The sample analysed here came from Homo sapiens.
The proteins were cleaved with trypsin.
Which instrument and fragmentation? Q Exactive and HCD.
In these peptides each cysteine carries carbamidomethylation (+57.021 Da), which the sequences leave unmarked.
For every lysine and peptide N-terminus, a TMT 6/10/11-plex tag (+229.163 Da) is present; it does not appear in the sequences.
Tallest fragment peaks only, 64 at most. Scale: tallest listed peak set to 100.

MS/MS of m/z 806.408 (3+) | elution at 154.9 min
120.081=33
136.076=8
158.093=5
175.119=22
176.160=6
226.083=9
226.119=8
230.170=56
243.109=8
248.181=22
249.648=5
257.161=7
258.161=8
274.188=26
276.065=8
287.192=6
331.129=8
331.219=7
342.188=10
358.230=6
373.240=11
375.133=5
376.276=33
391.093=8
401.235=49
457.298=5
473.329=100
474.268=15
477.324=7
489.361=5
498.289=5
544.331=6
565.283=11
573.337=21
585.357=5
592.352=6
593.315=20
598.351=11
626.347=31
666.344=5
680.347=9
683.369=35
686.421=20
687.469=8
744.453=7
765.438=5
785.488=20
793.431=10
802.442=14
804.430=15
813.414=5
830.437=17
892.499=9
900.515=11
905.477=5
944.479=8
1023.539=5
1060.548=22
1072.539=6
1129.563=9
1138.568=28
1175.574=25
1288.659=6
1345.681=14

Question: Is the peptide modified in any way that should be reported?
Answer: No, nothing to report.

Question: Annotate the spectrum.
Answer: 175.12 is y1 | 274.19 is y2 | 474.27 is y4 | 573.34 is y5 | 686.42 is y6 | 785.49 is y7 | 900.52 is y8 | 1060.55 is y9 | 1175.57 is y10 | 1288.66 is y11 | 1345.68 is y12 | 287.19 is b1 | 401.24 is b2 | 498.29 is b3 | 626.35 is b4 | 683.37 is b5 | 830.44 is b6 | 944.48 is b7 | 1072.54 is b8 | 1129.56 is b9 | 158.09 is y1-NH3 | 257.16 is y2-NH3 | 666.34 is b5-NH3 | 813.41 is b6-NH3 | 373.24 is a2 | 598.35 is a4 | 802.44 is a6 | 226.12 is internal PQ | 243.11 is internal NQ | 276.07 is internal DC | 375.13 is internal CDV | 391.09 is internal DCD | 120.08 is imm F | 230.17 is whole tag

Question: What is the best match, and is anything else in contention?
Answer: GNPQGFNQGLDCDVIVAEVR
Assignment confidence: near certain

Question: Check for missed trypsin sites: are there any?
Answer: Missed cleavages: none.

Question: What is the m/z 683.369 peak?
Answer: The signal at m/z 683.369 corresponds to b5, namely the first 5 residues (GNPQG), charge 1+.

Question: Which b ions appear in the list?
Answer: b1, b2, b3, b4, b5, b6, b7, b8 and b9.

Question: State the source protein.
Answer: N(6)-adenosine-methyltransferase catalytic subunit METTL3 (METTL3, Q86U44), residues 489 to 508.